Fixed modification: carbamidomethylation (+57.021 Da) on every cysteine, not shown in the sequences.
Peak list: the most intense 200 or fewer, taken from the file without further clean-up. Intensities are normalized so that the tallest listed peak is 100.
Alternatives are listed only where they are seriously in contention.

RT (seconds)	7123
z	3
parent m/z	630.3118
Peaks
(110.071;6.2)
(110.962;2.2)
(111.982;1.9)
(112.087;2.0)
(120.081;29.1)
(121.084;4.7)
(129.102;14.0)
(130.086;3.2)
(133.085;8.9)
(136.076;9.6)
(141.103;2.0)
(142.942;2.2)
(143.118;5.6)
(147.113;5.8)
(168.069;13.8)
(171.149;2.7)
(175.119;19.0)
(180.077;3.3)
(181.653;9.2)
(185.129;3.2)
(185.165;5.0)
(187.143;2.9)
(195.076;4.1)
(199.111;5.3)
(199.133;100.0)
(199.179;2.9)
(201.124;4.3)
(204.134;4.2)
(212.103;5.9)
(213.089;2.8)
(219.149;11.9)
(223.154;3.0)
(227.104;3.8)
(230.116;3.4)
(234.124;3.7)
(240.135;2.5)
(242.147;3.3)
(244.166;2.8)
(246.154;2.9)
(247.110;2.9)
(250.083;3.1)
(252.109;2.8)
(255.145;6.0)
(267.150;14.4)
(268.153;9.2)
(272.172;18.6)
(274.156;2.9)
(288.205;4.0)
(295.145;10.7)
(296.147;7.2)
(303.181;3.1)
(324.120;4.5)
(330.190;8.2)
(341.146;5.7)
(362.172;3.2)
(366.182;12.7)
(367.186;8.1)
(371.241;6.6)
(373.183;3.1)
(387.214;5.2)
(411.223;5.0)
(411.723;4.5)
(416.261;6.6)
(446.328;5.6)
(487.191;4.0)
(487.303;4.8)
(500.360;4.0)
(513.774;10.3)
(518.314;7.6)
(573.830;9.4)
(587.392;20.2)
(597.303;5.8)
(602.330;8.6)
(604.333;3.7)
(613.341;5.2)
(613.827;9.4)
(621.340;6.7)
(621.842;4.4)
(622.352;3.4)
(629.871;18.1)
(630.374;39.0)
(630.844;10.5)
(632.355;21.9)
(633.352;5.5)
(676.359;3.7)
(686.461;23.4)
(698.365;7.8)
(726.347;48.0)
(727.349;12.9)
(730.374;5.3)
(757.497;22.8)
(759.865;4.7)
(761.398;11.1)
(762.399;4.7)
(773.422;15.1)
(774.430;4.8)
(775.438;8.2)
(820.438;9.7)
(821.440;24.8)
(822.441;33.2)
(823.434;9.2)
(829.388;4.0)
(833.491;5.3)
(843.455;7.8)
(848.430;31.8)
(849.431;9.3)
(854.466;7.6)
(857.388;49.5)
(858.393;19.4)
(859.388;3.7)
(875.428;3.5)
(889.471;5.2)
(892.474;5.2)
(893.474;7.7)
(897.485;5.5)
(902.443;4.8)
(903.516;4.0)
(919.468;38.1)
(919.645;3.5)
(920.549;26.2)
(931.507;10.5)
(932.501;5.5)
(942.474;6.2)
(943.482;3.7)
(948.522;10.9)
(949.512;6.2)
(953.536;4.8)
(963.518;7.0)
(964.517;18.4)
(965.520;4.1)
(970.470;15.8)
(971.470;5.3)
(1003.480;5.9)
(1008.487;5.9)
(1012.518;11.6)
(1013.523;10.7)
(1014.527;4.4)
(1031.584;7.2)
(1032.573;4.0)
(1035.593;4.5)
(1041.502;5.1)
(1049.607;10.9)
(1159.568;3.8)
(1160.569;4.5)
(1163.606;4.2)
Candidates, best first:
#1 (-17.03)-QRDTLEMIASENFVPR (99%)
Mods: cyclisation to pyroglutamate on the N-terminus
Formula: C81H129N23O27S
Calculated mass: 1887.9149 Da
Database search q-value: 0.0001
Protein: Serine hydroxymethyltransferase 1 (glyA1, P9WGI9)
Organism: Mycobacterium tuberculosis
Order not shown by the fragments: Q1-L5
Peaks accounted for:
112.087 imm(R-NH3)
120.081 imm(F)
121.084 imm(F)+i
175.119 y1
255.145 y2-NH3
272.172 y2
371.241 y3
373.183 int RDT
518.314 y4
597.303 b5
632.355 y5
726.347 b6
727.349 b6+i
761.398 y6
762.399 y6+i
829.388 a7
848.430 y7
849.431 y7+i
857.388 b7
858.393 b7+i
902.443 y8-NH3
919.468 y8
942.474 a8
943.482 a8+i
970.470 b8
971.470 b8+i
1041.502 b9
1163.606 y10

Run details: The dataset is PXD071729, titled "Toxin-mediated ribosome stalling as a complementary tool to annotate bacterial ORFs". The sample derives from Mycobacterium tuberculosis H37Rv. Protein cleavage by trypsin. Recorded on Orbitrap Eclipse.